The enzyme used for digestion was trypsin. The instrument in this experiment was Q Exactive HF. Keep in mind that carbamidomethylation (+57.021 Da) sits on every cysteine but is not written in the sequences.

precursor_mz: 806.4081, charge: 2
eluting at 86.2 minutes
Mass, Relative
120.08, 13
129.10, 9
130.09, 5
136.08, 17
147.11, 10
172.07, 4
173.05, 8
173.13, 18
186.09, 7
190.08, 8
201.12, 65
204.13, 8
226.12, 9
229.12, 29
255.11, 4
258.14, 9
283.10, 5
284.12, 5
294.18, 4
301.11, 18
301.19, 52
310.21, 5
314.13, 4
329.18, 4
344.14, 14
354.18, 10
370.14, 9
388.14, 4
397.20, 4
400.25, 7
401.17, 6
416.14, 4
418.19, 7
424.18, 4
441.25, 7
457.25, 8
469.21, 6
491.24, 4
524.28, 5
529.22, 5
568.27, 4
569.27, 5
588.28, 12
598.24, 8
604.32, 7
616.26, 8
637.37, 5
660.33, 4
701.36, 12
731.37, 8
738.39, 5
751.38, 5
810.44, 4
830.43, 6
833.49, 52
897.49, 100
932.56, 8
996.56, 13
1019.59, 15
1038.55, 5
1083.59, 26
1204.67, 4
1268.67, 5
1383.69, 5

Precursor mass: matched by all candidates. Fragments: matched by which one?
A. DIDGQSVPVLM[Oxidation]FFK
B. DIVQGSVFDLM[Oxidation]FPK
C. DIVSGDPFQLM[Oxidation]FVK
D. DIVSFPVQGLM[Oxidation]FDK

A

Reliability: 99%
Matched peaks:
- 147.11: y1+
- 294.18: y2+
- 441.25: y3+
- 588.28: y4+
- 701.36: y5+
- 897.49: y7+
- 996.56: y8+
- 1083.59: y9+
- 1268.67: y11+
- 1383.69: y12+
- 229.12: b2+
- 344.14: b3+
- 401.17: b4+
- 529.22: b5+
- 616.26: b6+
- 129.10: y1-H2O+
- 130.09: y1-NH3+
- 524.28: y4-CH4SO+
- 637.37: y5-CH4SO+
- 833.49: y7-CH4SO+
- 932.56: y8-CH4SO+
- 1019.59: y9-CH4SO+
- 1204.67: y11-CH4SO+
- 598.24: b6-H2O+
- 201.12: a2+
- 173.05: internal DG
- 186.09: internal GQ
- 301.11: internal DGQ
- 310.21: internal PVL
- 388.14: internal DGQS
- 604.32: internal PVLM[Oxidation]F
- 751.38: internal PVLM[Oxidation]FF
- 120.08: F immonium